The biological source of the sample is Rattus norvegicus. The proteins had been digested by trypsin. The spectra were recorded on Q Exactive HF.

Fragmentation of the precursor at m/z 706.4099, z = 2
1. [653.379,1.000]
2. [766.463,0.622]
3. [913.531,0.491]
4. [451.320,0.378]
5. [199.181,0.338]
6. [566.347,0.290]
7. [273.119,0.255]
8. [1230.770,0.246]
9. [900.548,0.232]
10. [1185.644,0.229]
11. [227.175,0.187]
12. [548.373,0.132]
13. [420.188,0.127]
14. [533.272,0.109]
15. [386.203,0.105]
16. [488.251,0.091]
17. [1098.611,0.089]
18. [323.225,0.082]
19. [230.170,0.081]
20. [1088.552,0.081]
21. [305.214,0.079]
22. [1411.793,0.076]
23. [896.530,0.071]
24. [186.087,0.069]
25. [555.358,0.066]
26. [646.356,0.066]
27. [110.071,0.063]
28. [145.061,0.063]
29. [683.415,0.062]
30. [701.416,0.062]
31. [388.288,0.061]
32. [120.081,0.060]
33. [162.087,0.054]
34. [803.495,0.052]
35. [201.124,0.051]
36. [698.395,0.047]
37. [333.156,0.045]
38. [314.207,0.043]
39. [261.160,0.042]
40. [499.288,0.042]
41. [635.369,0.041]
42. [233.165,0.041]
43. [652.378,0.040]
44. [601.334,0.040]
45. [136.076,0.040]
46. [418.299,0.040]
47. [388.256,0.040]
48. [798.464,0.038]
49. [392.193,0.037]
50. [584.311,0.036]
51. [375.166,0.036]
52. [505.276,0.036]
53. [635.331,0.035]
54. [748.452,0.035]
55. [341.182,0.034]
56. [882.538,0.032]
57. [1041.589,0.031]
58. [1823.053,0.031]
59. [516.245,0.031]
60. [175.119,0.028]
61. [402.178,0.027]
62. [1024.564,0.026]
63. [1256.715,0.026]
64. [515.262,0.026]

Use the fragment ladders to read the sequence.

Given a precursor m/z of 706.4099 and a charge of 2+, the neutral mass equals 1410.805 Da.

y-ion series, C-terminus onward, starting at 19.018 (water plus a proton):
y1 451.320: +432.302 = K(+304.21)
y2 566.347: +115.027 = D
y3 653.379: +87.032 = S
y4 766.463: +113.084 = L/I
y5 913.531: +147.068 = F
y6 1041.589: +128.058 = Q
y7 1098.611: +57.022 = G
y8 1185.644: +87.033 = S
Last y ion to MH+: 226.17 = possibly L/I + L/I

b ladder, read from the N-terminal end, beginning with a proton (1.007):
b2 227.175: +226.168 = possibly L/I + L/I
b3 314.207: +87.032 = S
b5 499.288: +185.081 = a gap consistent with A + N, or G + Q
b6 646.356: +147.068 = F

These singly charged ions give only part of the sequence: (226.168 Da)SGQFLSDK[TMTpro]. Any L could be I.

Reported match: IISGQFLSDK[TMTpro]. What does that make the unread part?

The gap of 226.168 is II, calculated 226.168.
Calculated mass 1410.804 Da; observed 1410.805 Da.

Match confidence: 99%
Fragment matches: y1 = 451.320, y2 = 566.347, y3 = 653.379, y4 = 766.463, y5 = 913.531, y6 = 1041.589, y7 = 1098.611, y8 = 1185.644, b2 = 227.175, b3 = 314.207, b5 = 499.288, b6 = 646.356, y3-H2O = 635.369, y4-H2O = 748.452, y6-NH3 = 1024.564, a2 = 199.181, internal-SG = 145.061, internal-GQ = 186.087, internal-IS = 201.124, internal-FL-CO = 233.165, internal-FL = 261.160, internal-SGQ = 273.119, internal-GQF = 333.156, internal-ISGQ = 386.203, internal-SGQF = 420.188, imm(F) = 120.081, cleaved tag = 305.214